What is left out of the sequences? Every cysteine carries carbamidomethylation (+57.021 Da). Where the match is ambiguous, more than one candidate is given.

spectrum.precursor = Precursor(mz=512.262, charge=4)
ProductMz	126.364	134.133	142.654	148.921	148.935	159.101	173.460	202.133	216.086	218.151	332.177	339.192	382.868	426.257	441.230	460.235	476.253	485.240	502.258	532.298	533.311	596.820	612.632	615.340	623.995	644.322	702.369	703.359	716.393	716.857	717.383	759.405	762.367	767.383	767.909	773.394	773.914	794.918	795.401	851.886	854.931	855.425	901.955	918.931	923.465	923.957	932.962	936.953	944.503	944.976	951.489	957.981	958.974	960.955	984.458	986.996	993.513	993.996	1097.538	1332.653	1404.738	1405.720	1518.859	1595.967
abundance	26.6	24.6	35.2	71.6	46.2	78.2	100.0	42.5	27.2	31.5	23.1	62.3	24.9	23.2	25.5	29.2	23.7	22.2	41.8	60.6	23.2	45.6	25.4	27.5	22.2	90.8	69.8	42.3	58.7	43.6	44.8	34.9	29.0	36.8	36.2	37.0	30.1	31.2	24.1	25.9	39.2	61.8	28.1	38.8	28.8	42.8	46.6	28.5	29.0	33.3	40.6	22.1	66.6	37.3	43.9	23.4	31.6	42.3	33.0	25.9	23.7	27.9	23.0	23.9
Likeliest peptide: QWQSPNPELHPTIYHAK
Reliability: confident, 99%
Mods: none | Theoretical neutral mass: 2045.0119 Da | Bond coverage: 13 of 16 | Source protein: Cytosolic carboxypeptidase 1 (Agtpbp1, Q641K1) | Location: 973-989 | Measured neutral mass: 2045.019 Da | Residues whose order the peaks leave open: S4-P5, N6-P7, H10-P11
Marked peaks: 202.133 z2, 218.151 y2, 332.177 c2, 339.192 z3, 460.235 c3, 502.258 z4, 532.298 z9^2, 596.820 z10^2, 615.340 z5, 644.322 c5, 702.369 z12^2, 716.393 z6, 716.857 c12^2, 773.394 c13^2, 854.931 c14^2, 855.425 c7, 923.465 c15^2, 951.489 z16^2, 958.974 c16^2, 984.458 c8, 1097.538 c9, 1404.738 z12+1

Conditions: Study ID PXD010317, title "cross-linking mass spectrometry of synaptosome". Sample origin: Mus musculus. Experimental condition: run type: fraction series; strain: C57BL/6; material: cerebellum; extract: synaptosome fraction; treatment: DSSO cross-linking; fraction: SCX fraction 19. Proteins were subjected to digestion with trypsin. Measured on LTQ Orbitrap Elite (ETD).